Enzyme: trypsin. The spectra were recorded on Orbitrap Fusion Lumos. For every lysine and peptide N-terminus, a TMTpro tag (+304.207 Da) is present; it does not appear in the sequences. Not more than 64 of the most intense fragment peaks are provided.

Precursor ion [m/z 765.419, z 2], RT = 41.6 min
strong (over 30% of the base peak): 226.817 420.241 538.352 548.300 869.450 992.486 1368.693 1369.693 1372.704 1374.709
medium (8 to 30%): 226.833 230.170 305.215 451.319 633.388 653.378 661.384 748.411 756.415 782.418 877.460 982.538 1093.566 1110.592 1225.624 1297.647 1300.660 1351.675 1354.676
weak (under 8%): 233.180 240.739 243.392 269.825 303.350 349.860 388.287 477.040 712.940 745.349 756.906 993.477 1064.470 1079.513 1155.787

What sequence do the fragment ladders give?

Precursor (2+) at m/z 765.419: neutral mass 1528.823 Da.

y-ion series, C-terminus onward, starting at 19.018 (water plus a proton):
y1 451.319: +432.301 = K(+304.21)
y2 538.352: +87.033 = S
y3 653.378: +115.026 = D
y4 782.418: +129.040 = E
y5 869.450: +87.032 = S
y6 982.538: +113.088 = L/I
y7 1110.592: +128.054 = Q
From the final y ion to the full peptide (MH+): 419.24 = D with the terminal +304.21

From the N-terminus, the b series, with one proton (1.007) as its origin:
b1 420.241: +419.234 = D with the terminal +304.21
b2 548.300: +128.059 = Q
b3 661.384: +113.084 = L/I
b4 748.411: +87.027 = S
b5 877.460: +129.049 = E
b6 992.486: +115.026 = D
b7 1079.513: +87.027 = S
From the last b ion to the whole peptide (MH+, less water): 432.31 = K(+304.21)

The peptide comes out as DQLSEDSK, calculated mass 1528.823 Da. Caveat: nothing in these steps tells L from I.

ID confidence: firm, 99%
Annotation:
- 305.215: intact tag
- 420.241: b1
- 451.319: y1
- 538.352: y2
- 548.300: b2
- 633.388: a3
- 653.378: y3
- 661.384: b3
- 748.411: b4
- 756.415: prec-18(2+)
- 756.906: prec-17(2+)
- 782.418: y4
- 869.450: y5
- 877.460: b5
- 982.538: y6
- 992.486: b6
- 1079.513: b7
- 1093.566: y7-17
- 1110.592: y7